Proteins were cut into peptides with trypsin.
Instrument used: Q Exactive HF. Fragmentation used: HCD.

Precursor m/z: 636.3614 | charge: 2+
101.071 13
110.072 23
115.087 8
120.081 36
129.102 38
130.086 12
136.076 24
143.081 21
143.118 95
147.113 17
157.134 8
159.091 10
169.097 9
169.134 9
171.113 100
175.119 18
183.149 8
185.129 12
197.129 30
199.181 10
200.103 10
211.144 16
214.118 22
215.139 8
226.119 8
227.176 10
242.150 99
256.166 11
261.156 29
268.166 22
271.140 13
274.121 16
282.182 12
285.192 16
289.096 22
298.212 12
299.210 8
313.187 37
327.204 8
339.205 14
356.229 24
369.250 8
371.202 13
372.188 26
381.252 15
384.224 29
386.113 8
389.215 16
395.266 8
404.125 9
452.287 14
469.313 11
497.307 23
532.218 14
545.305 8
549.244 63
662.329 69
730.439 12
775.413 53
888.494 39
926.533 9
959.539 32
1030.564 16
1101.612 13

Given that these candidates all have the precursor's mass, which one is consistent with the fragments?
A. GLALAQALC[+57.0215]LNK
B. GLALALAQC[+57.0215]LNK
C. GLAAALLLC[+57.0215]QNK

Which one? C, GLAAALLLC[+57.0215]QNK.

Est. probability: 0.99
Peak annotations:
y1	147.113
y2	261.156
y3	389.215
y4	549.244
y5	662.329
y6	775.413
y7	888.494
y8	959.539
y9	1030.564
y10	1101.612
b2	171.113
b3	242.150
b4	313.187
b5	384.224
b6	497.307
y1-H2O	129.102
y1-NH3	130.086
y3-H2O	371.202
y3-NH3	372.188
y4-NH3	532.218
a2	143.118
a4	285.192
a5	356.229
a6	469.313
int AA-CO	115.087
int AA	143.081
int LA-CO	157.134
int LA	185.129
int LL-CO	199.181
int AAA	214.118
int LL	227.176
int LAA	256.166
int LC[+57.0215]	274.121
int C[+57.0215]Q	289.096
int ALL	298.212
int LAAA	327.204
int AALL	369.250
immonium Q	101.071